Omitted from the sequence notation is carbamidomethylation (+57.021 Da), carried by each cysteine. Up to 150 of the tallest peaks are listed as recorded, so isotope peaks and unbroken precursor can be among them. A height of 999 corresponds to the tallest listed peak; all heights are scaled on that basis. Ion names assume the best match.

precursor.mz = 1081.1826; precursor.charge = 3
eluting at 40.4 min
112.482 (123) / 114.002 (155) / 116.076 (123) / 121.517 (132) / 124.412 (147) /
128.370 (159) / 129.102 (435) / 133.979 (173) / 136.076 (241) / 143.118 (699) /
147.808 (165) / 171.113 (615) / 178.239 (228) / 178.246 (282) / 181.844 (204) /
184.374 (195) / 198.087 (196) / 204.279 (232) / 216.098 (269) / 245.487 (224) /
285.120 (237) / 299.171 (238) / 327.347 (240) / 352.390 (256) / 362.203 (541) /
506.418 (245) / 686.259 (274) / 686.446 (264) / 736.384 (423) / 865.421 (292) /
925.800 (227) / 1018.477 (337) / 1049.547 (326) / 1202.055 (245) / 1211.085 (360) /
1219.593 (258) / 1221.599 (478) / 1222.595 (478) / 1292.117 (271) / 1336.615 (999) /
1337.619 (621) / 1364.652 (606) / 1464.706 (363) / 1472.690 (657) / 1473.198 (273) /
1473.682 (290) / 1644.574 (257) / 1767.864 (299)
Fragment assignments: y3 at 362.203, y7 at 736.384, y8 at 865.421, y10 at 1049.547, y12 at 1221.599, y13 at 1336.615, y14 at 1464.706, y23^2+ at 1292.117, b2 at 171.113, b3 at 299.171, y1-H2O at 129.102, a2 at 143.118, imm(Y) at 136.076, y12 M+1 at 1222.595, y13 M+1 at 1337.619
Candidates: {"AVQSESGFQTTYTLTYKN[Deamidated]GDAIESSTVSQK": 0.90}
Molecular formula: C139H217N35O54
Monoisotopic mass: 3240.5310 Da
Intensity explained: 46%

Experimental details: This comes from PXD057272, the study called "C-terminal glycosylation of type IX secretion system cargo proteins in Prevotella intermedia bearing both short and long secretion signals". This one is from Prevotella intermedia ATCC 25611 = DSM 20706. Sample conditions: strain: ATCC 25611; medium: brain-heart infusion and tryptic soy broth with hemin, vitamin K and cysteine; time: 24 h growth. Digestion enzyme: trypsin. Recorded with HCD fragmentation (instrument: Orbitrap Fusion Lumos).